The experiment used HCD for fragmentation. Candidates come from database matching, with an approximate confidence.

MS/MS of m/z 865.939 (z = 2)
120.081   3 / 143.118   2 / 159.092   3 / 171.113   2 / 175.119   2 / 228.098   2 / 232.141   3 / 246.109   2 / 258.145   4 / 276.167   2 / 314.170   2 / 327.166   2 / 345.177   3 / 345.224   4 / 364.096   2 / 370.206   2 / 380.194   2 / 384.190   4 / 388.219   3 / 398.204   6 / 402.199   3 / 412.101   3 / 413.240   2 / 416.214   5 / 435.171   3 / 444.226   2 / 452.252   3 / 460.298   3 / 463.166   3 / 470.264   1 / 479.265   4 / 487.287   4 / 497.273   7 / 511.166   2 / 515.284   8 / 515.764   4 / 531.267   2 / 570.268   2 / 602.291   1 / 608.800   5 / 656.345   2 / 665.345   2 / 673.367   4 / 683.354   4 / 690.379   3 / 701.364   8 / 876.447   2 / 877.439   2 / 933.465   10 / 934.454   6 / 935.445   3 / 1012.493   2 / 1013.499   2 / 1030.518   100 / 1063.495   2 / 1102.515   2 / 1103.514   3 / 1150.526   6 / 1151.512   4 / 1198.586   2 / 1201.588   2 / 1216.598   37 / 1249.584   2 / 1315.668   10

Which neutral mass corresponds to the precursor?
With 1.00728 as the proton mass, (m/z − 1.00728) × 2 = 1729.863 Da.

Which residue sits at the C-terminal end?
R, that is, arginine.

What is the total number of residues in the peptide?
17 residues.

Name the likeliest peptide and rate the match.
GLSSAVWPGGETEALTR, 99%

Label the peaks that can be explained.
175.119 (y(1)), 276.167 (y(2)), 690.379 (y(6)), 876.447 (y(8)), 933.465 (y(9)), 1030.518 (y(10)), 515.764 (y(10)++), 1216.598 (y(11)), 608.800 (y(11)++), 1315.668 (y(12)), 171.113 (b(2)), 258.145 (b(3)), 345.177 (b(4)), 416.214 (b(5)), 515.284 (b(6)), 701.364 (b(7)), 1013.499 (y(10)-NH3), 1198.586 (y(11)-H2O), 327.166 (b(4)-H2O), 398.204 (b(5)-H2O), 497.273 (b(6)-H2O), 683.354 (b(7)-H2O), 143.118 (a(2)), 388.219 (a(5)), 487.287 (a(6)), 673.367 (a(7)), 228.098 (internal-SSA-H2O), 246.109 (internal-SSA), 314.170 (internal-EAL), 444.226 (internal-SAVW), 159.092 (imm W)

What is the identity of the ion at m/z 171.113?
Assignment for m/z 171.113: b(2), i.e. the first 2 residues (GL), charge 1+.

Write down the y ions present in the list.
y1, y2, y6, y8, y9, y10, y11 and y12.

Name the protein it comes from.
Cryptochrome-1 (CRY1, Q16526), residues 204 to 220.